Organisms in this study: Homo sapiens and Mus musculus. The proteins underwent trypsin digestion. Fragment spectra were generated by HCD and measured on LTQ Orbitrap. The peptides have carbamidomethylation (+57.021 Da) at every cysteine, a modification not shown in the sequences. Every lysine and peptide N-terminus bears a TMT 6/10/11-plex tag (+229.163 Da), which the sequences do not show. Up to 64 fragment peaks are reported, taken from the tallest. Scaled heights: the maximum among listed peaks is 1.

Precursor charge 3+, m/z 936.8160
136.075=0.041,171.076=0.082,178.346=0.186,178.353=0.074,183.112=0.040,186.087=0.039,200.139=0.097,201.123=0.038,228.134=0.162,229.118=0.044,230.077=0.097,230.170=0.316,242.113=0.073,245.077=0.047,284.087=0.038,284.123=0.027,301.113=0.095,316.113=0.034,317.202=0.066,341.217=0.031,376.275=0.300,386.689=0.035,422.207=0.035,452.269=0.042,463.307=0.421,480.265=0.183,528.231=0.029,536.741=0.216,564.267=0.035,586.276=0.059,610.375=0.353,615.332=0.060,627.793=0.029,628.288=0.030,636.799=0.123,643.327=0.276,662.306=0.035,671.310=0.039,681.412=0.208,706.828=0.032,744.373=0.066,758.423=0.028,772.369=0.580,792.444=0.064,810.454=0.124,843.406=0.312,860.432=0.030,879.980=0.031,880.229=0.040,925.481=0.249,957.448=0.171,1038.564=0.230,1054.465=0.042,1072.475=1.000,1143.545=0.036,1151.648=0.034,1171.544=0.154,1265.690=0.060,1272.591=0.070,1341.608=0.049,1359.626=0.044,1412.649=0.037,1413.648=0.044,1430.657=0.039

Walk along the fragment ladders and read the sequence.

A precursor at m/z 936.8160 with charge 3+ means a neutral mass of 2807.426 Da.

y series read C-terminus first; origin at water plus a proton (19.018):
y1 376.275: +357.257 = K(+229.16)
y2 463.307: +87.032 = S
y3 610.375: +147.068 = F
y4 681.412: +71.037 = A
y5 810.454: +129.042 = E
y6 925.481: +115.027 = D
y7 1038.564: +113.083 = L/I
y8 1151.648: +113.084 = L/I
y9 1265.690: +114.042 = N
What remains between the final y ion and the whole peptide (MH+)? 1542.74 = residues not identified by this step

b ions read from the N-terminal end; the starting point is a proton (1.007):
b1 317.202: +316.195 = S with the terminal +229.16
b2 480.265: +163.063 = Y
b3 643.327: +163.062 = Y
b4 772.369: +129.042 = E
b5 843.406: +71.037 = A
b6 957.448: +114.042 = N
b7 1072.475: +115.027 = D
b8 1171.544: +99.069 = V
b9 1272.591: +101.047 = T
b10 1359.626: +87.035 = S
b11 1430.657: +71.031 = A

Between the cleavages of b 1430.657 and y 1265.690, by the precursor mass: 113.09 = L/I

matched_peptide = SYYEANDVTSAINIIDEAFSK; calculated_mass = 2807.427 Da. These steps cannot tell L from I.

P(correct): 99%
Annotated peaks: 136.075 (imm. Y), 183.112 (int. VT-H2O), 186.087 (int. AN), 200.139 (int. IN-CO), 201.123 (int. VT), 228.134 (int. IN), 229.118 (int. ID), 230.077 (int. ND), 230.170 (whole tag), 245.077 (int. DE), 301.113 (int. AND), 316.113 (int. DEA), 317.202 (b1), 341.217 (int. INI), 376.275 (y1), 452.269 (a2), 463.307 (y2), 480.265 (b2), 610.375 (y3), 615.332 (a3), 643.327 (b3), 681.412 (y4), 744.373 (a4), 772.369 (b4), 792.444 (y5-H2O), 810.454 (y5), 843.406 (b5), 925.481 (y6), 957.448 (b6), 1038.564 (y7), 1054.465 (b7-H2O), 1072.475 (b7), 1143.545 (a8), 1151.648 (y8), 1171.544 (b8), 1265.690 (y9), 1272.591 (b9), 1341.608 (b10-H2O), 1359.626 (b10), 1412.649 (b11-H2O), 1413.648 (b11-H2O+i), 1430.657 (b11)